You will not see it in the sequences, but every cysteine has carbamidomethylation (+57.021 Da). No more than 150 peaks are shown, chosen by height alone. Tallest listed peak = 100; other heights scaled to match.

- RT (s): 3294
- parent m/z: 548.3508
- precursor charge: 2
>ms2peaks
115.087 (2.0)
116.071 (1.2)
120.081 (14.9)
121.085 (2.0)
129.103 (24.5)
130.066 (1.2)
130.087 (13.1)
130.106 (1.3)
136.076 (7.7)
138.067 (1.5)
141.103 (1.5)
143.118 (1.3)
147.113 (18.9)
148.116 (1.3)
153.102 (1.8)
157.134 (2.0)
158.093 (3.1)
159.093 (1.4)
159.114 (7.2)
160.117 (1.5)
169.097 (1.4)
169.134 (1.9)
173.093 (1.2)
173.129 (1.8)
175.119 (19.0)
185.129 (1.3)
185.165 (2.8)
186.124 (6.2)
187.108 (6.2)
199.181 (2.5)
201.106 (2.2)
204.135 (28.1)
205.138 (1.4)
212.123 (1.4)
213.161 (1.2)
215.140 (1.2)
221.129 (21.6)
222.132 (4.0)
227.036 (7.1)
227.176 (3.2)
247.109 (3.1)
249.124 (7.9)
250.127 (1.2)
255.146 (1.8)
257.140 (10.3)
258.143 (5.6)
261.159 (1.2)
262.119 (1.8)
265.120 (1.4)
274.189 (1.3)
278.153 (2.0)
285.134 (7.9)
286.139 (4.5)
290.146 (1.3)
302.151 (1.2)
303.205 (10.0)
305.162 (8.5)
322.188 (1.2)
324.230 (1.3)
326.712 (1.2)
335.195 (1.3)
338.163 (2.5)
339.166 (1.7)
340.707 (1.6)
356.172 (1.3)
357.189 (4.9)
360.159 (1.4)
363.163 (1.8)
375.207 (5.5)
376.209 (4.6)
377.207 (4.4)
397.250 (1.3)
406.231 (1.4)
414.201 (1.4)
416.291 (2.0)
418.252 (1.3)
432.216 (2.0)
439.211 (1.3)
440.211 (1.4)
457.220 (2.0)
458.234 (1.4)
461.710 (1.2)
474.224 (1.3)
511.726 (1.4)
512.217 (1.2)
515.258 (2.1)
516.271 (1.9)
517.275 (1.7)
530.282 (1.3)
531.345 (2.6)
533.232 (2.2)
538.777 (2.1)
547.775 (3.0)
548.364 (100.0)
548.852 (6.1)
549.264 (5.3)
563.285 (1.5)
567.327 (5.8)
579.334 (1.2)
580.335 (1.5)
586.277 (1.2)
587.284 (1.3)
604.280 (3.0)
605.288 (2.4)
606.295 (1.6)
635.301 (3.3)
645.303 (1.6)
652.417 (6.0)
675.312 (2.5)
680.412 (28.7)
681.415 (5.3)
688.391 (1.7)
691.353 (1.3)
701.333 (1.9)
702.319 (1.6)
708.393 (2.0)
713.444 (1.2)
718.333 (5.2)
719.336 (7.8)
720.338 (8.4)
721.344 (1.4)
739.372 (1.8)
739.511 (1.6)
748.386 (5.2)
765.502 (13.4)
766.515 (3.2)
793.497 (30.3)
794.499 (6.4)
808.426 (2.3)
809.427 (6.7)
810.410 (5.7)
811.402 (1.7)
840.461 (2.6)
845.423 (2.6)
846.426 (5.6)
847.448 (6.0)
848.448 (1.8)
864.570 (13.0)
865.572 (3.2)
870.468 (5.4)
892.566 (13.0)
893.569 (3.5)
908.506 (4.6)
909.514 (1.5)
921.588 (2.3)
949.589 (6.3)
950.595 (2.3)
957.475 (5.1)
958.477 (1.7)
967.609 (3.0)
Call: AERPLIIVGK
Confidence: 0.99
Modifications: none | Molecular formula: C50H90N14O13 | Error: +5.4 ppm | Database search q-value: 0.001 | From protein: 2-hydroxyacyl-CoA lyase (692884, Q2F5Z5) | Residues: 227-236 | Organism: Bombyx mori | Precursor neutral mass: 1094.687 Da
Marked peaks: 129.103 y1-H2O, 130.087 y1-NH3, 130.106 y1-H2O M+1, 147.113 y1, 148.116 y1 M+1, 173.093 a2, 186.124 y2-H2O, 187.108 y2-NH3, 204.135 y2, 205.138 y2 M+1, 303.205 y3, 324.230 internal-PLI, 340.707 b6^2+, 357.189 b3, 397.250 b7^2+, 416.291 y4, 567.327 b5, 652.417 a6, 680.412 b6, 681.415 b6 M+1, 739.511 y7, 765.502 a7, 793.497 b7, 794.499 b7 M+1, 864.570 a8, 865.572 a8 M+1, 892.566 b8, 893.569 b8 M+1, 921.588 a9, 949.589 b9, 950.595 b9 M+1
Likely interfering peptide: HFATFNPMK (2+, m/z 546.77): 278.153 y2, 285.134 b2, 356.172 b3, 375.207 y3, 457.220 b4, 718.333 b6

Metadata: This one is from Bombyx mori. Recorded for this sample: material: whole animal; time: pupa, day 3 post-pupation; stage: pupa. Proteins were cut into peptides with trypsin. Instrument: Orbitrap Exploris 480; fragmentation: HCD.